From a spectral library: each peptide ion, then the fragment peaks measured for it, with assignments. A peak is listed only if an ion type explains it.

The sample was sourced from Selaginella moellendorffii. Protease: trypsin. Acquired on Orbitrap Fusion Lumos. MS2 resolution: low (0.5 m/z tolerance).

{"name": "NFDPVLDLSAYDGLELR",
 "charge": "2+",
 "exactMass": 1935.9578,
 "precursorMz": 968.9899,
 "masses": [587.51, 686.55, 687.43, 702.56, 781.27, 838.76, 865.75, 866.68, 914.64, 915.55, 936.72, 1001.75, 1002.63, 1023.74, 1024.81, 1054.70, 1072.85, 1136.81, 1137.73, 1251.92, 1253.05, 1350.83, 1365.08, 1366.00, 1561.16, 1562.13],
 "heights": [30, 25, 13, 32, 89, 39, 43, 12, 62, 17, 53, 17, 13, 100, 29, 17, 13, 47, 17, 75, 26, 18, 44, 13, 53, 27],
 "ion": ["y5", "b6", "b6 isotope", "y6", "y14^2+", "y15^2+", "y7", "y7 isotope", "b8", "b8 isotope", "y8", "b9", "b9 isotope", "y9", "y9 isotope", "b10-H2O", "b10", "y10", "y10 isotope", "y11", "y11 isotope", "b12", "y12", "y12 isotope", "y14", "y14 isotope"]}
How sure: 99%

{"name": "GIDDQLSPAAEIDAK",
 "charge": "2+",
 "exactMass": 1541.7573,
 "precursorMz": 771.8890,
 "masses": [333.28, 446.40, 512.33, 529.37, 575.50, 614.52, 624.60, 625.50, 642.46, 643.47, 646.60, 687.14, 711.58, 729.53, 730.57, 762.81, 797.57, 798.58, 814.63, 815.63, 897.68, 901.66, 902.65, 968.66, 1014.82, 1015.79, 1097.81, 1098.70, 1142.80, 1210.90, 1211.85],
 "heights": [5, 14, 5, 11, 14, 5, 12, 14, 27, 13, 10, 7, 11, 43, 18, 39, 18, 11, 95, 54, 7, 100, 69, 8, 35, 22, 13, 8, 6, 13, 9],
 "ion": ["y3", "y4", "b5-NH3", "b5", "y5", "a6", "b6-H2O", "b6-NH3", "b6", "b6 isotope", "y6", "y13^2+", "b7-H2O", "b7", "b7 isotope", "precursor-H2O^2+", "y8-NH3", "y8-NH3 isotope", "y8", "y8 isotope", "b9", "y9", "y9 isotope", "b10", "y10", "y10 isotope", "b11", "b11 isotope", "y11", "b12", "b12 isotope"]}
How sure: 99%

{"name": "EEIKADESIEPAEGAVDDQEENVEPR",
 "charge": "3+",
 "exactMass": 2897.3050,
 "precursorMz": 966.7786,
 "masses": [614.54, 743.55, 794.15, 797.57, 872.77, 878.38, 902.70, 942.80, 1015.89, 1078.72, 1126.74, 1144.80, 1145.90, 1230.78, 1231.86, 1249.99, 1314.55, 1329.93, 1331.02, 1441.94],
 "heights": [7, 19, 17, 15, 18, 88, 8, 57, 7, 12, 9, 59, 26, 28, 15, 100, 82, 13, 8, 8],
 "ion": ["y5", "y6", "y14^2+", "b7-H2O", "y7", "y16^2+", "b8", "y17^2+", "b9", "b20^2+", "b10-H2O", "b10", "b10 isotope", "y10", "y10 isotope", "b23^2+", "b24^2+", "y11", "y11 isotope", "b13"]}
How sure: 99%

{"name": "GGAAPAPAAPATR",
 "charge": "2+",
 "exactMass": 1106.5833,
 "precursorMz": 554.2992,
 "masses": [186.19, 257.15, 425.35, 426.51, 444.41, 445.49, 545.58, 664.54, 665.36, 666.47, 683.56, 684.56, 754.63, 851.66, 852.68],
 "heights": [3, 10, 17, 100, 6, 2, 32, 4, 2, 4, 39, 13, 3, 85, 32],
 "ion": ["b3", "b4", "b6", "y9^2+", "y4", "y4 isotope", "precursor-H2O^2+", "b9", "b9 isotope", "y7-NH3", "y7", "y7 isotope", "y8", "y9", "y9 isotope"]}
How sure: 99%

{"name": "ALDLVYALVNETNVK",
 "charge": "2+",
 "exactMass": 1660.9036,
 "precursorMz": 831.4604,
 "masses": [675.65, 704.52, 705.55, 739.56, 746.57, 747.61, 822.92, 859.72, 958.72, 959.69, 970.71, 1133.77, 1150.95],
 "heights": [24, 94, 36, 32, 100, 21, 57, 49, 71, 39, 18, 32, 51],
 "ion": ["b6", "y6", "y6 isotope", "y13^2+", "b7", "b7 isotope", "precursor-H2O^2+", "b8", "b9", "b9 isotope", "y9-NH3", "y10-NH3", "y10"]}
How sure: 98%